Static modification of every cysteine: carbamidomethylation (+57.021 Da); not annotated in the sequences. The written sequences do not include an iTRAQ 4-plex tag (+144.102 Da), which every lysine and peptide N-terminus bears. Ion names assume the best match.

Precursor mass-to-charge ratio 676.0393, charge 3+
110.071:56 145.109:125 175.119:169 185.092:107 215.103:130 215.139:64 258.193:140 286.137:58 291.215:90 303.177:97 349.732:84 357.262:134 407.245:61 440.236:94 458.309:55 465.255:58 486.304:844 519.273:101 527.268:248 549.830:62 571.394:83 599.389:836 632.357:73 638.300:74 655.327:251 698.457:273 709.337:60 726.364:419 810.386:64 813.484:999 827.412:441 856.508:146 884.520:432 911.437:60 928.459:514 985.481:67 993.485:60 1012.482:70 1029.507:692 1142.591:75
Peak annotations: 175.119 y1 +R | 303.177 y2 +Q | 440.236 y3 +H | 527.268 y4 +S | 655.327 y5 +Q | 726.364 y6 +A | 827.412 y7 +T | 928.459 y8 +T | 1029.507 y9 +T | 1142.591 y10 +I | 258.193 b1 +I | 357.262 b2 +V | 486.304 b3 +E | 599.389 b4 +I | 698.457 b5 +V | 813.484 b6 +D | 884.520 b7 +A | 638.300 y5-NH3 | 709.337 y6-NH3 | 810.386 y7-NH3 | 911.437 y8-NH3 | 1012.482 y9-NH3 | 458.309 a3 | 571.394 a4 | 215.103 internal VD | 215.139 internal IT | 286.137 internal VDA | 110.071 Imm-H | 145.109 tag ion
Sequence: IVEIVDAITTTAQSHQR
Chance of being right: 0.99
Chemical formula: C84[13C]3H148N25[15N]O29
Monoisotopic mass: 2025.0977 Da
Error: -0.8 ppm
Intensity explained: 89%
Backbone bonds with an ion: 16 of 16
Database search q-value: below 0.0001
Protein: ATP-dependent 6-phosphofructokinase, muscle type (Pfkm, P47857)
Organism: Mus musculus
Neutral mass: 2025.096 Da

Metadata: Source species: Mus musculus. Recorded for this sample: material: sperm; itraq mix: Cmtm4 knockout and wild type. Digestion: trypsin. Instrument: Q Exactive.